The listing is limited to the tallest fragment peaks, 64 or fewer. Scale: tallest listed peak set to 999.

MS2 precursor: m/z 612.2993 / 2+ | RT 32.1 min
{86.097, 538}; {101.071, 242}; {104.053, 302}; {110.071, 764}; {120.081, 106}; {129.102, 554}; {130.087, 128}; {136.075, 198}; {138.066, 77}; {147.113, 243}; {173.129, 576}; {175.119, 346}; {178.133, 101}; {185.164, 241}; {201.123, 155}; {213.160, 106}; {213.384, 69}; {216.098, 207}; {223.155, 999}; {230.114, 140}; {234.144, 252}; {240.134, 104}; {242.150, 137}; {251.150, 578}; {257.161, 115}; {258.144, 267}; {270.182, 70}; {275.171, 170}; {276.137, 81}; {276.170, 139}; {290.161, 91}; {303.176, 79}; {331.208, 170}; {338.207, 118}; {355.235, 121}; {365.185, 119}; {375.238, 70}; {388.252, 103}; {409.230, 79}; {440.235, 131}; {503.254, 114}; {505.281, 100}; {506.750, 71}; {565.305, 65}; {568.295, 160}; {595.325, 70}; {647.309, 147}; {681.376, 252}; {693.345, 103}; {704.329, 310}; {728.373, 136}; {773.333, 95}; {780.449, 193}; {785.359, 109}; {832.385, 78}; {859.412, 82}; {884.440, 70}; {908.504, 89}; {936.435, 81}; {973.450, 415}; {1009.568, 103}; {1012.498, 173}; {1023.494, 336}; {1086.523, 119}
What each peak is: [(86.097, "imm L/I"), (104.053, "imm M"), (110.071, "imm H"), (129.102, "y1-H2O"), (130.087, "y1-NH3"), (136.075, "imm Y"), (147.113, "y1"), (173.129, "internal TV-CO"), (201.123, "internal TV"), (223.155, "a2"), (234.144, "y2"), (251.150, "b2"), (365.185, "y3"), (565.305, "b5"), (728.373, "b6"), (773.333, "y6"), (859.412, "b7"), (973.450, "y8"), (1086.523, "y9")]
Interpretation: HITVNYMMSK (0.98)
Mods: none
Monoisotopic mass: 1222.5839 Da
Precursor error: +0.2 ppm
Explained intensity: 50%
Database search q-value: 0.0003
From protein: Tyrosine--tRNA ligase (tyrS, A0ABY0V003)
Neutral mass: 1222.584 Da
Order not shown by the fragments: T3-V4

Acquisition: The sample was prepared from Maribacter sp. MAR_2009_72. Recorded for this sample: strain: MAR_2009_72 (DSM 29384); material: cells; medium: HaHa_100V with 0.3 g/L casamino acids; treatment: galactose; dose: 2 g/L; time: harvest at OD600 0.25. Digestion was done with trypsin. The spectra come from Q Exactive HF, and fragmentation was by HCD.